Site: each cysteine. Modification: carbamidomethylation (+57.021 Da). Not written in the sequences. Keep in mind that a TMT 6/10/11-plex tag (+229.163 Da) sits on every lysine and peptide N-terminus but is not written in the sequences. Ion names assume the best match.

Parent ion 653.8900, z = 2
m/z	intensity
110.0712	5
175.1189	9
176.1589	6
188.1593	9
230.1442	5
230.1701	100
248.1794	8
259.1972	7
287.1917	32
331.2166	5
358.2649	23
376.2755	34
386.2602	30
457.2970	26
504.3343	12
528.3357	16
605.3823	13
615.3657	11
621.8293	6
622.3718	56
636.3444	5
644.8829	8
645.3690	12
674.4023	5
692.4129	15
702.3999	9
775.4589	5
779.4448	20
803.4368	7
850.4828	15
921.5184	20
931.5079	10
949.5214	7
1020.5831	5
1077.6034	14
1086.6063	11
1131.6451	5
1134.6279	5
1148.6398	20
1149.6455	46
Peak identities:
y1	376.2755
y2	504.3343
y3	605.3823
y4	692.4129
y5	779.4448
y6	850.4828
y7	921.5184
y8	1020.5831
b1	287.1917
b2	386.2602
b3	457.2970
b4	528.3357
b5	615.3657
b6	702.3999
b8	931.5079
y4-H2O	674.4023
a1	259.1972
a2	358.2649
precursor-H2O^2+	644.8829
cleaved tag	230.1701
Interpretation: GVAASSTQK
Match confidence: 0.99
Theoretical neutral mass: 1305.7658 Da
Precursor mass error: -0.3 ppm
Matched intensity: 62%
Cleavages seen: 8 of 8
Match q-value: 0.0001
Taxon: Mus musculus
Measured neutral mass: 1305.765 Da
Order not shown by the fragments: none

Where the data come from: Organisms in this study: Homo sapiens and Mus musculus. Sample conditions: method: TMT isobaric labelling, high pH reversed-phase fractionation, nanoLC-MS/MS DDA; fraction: fraction 11. Proteins were proteolysed with trypsin. Fragmentation | HCD.